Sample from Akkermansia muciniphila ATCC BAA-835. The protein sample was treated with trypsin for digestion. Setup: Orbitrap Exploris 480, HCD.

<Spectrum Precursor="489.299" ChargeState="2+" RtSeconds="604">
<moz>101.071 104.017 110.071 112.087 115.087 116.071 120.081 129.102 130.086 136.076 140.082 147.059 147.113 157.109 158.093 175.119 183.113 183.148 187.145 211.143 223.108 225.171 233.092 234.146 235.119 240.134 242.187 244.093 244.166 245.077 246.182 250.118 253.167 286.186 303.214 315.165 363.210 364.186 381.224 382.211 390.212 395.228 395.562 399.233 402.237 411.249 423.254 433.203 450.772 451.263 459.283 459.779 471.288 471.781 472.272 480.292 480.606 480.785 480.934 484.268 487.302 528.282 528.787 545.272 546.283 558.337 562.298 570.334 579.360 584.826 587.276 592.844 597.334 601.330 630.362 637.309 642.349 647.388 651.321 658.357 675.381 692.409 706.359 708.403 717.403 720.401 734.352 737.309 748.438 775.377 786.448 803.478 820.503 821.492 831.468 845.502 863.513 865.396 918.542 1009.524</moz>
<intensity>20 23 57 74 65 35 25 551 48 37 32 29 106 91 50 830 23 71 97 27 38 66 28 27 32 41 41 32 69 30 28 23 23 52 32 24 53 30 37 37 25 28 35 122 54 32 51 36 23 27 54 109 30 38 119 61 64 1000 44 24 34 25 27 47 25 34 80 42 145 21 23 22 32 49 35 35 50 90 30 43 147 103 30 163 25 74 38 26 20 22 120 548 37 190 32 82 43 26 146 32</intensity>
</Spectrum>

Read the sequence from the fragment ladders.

The precursor has m/z 489.299 and charge 2+, which gives a neutral mass of 976.583 Da.

For the y series, read from the C-terminus and start from water plus a proton (19.018):
y1 175.119: +156.101 = R
y2 303.214: +128.095 = K
y4 579.360: +276.146 = a gap, perhaps L/I + Y
y5 708.403: +129.043 = E
y6 821.492: +113.089 = L/I
The last y ion falls 156.10 short of MH+, which corresponds to R

b-ion series, N-terminus onward, starting at 1.007 (a proton):
b 399.233: +398.226 = a gap, left open
b 562.298: +163.065 = Y
b 675.381: +113.083 = L/I
b 803.478: +128.097 = K
From the last b ion to the whole peptide (MH+, less water): 156.10 = R

The assignment is RIEYLKR, and calculation gives its mass as 976.582 Da. These steps cannot tell L from I.

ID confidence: almost certain, 99%
Assigned peaks:
112.087	imm(R-NH3)
136.076	imm(Y)
157.109	y1-H2O
158.093	y1-NH3
175.119	y1
242.187	internal-LK
253.167	b2-NH3
286.186	y2-NH3
303.214	y2
381.224	b3-H2O
382.211	b3-NH3
399.233	b3
411.249	y6^2
480.292	precursor-H2O^2
480.785	precursor-NH3^2
545.272	b4-NH3
562.298	b4
579.360	y4
647.388	a5
658.357	b5-NH3
675.381	b5
708.403	y5
786.448	b6-NH3
803.478	b6
821.492	y6